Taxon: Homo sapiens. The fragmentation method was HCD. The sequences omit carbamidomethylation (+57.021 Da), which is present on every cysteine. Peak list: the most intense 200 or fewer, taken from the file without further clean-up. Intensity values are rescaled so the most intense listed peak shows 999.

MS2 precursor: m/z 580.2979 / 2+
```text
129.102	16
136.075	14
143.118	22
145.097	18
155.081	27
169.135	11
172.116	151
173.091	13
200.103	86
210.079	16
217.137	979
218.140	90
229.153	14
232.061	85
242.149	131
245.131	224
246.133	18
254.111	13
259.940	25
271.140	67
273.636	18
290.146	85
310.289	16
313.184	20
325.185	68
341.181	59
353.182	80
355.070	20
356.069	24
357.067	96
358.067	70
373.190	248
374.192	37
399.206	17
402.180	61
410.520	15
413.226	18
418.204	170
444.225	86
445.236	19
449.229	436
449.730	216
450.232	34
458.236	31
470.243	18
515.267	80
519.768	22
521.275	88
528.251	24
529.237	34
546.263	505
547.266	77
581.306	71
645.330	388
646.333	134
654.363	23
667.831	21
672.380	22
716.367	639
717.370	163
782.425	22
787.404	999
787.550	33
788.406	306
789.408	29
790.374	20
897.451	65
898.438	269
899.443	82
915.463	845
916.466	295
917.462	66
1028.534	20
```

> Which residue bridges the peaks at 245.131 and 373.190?
They sit 128.059 apart, and that matches glutamine (Q) (residue mass 128.059).

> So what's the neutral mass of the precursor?
1158.581 Da, i.e. (m/z − 1.00728) × 2.

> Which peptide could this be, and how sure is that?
{"MIQAAVQQRD": 0.99}

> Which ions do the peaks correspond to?
787.404 [y7], 217.137 [a2], 915.463 [y8], 716.367 [y6], 546.263 [y4], 449.229 [y8-H2O^2+], 645.330 [y5], 788.406 [y7 isotope], 916.466 [y8 isotope], 898.438 [y8-NH3], 373.190 [b3], 245.131 [b2], 449.730 [y8-H2O^2+ isotope], 418.204 [y3], 717.370 [y6 isotope], 646.333 [y5 isotope], 242.149 [internal IQ], 218.140 [a2 isotope], 200.103 [internal QA], 444.225 [b4], 290.146 [y2], 899.443 [y8-NH3 isotope], 515.267 [b5], 547.266 [y4 isotope], 271.140 [internal QAA], 917.462 [y8 2nd isotope], 897.451 [y8-H2O], 374.192 [b3 isotope], 450.232 [y8-H2O^2+ 2nd isotope], 529.237 [y4-NH3], 458.236 [y8^2+], 789.408 [y7 2nd isotope], 528.251 [y4-H2O], 313.184 [internal IQA], 246.133 [b2 isotope], 413.226 [internal QQR]

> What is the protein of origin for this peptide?
Sedoheptulokinase (SHPK, Q9UHJ6), residues 354 to 363.

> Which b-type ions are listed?
b2, b3, b4 and b5.

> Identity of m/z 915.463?
The peak at m/z 915.463 is y8: the last 8 residues (QAAVQQRD), charge 1+.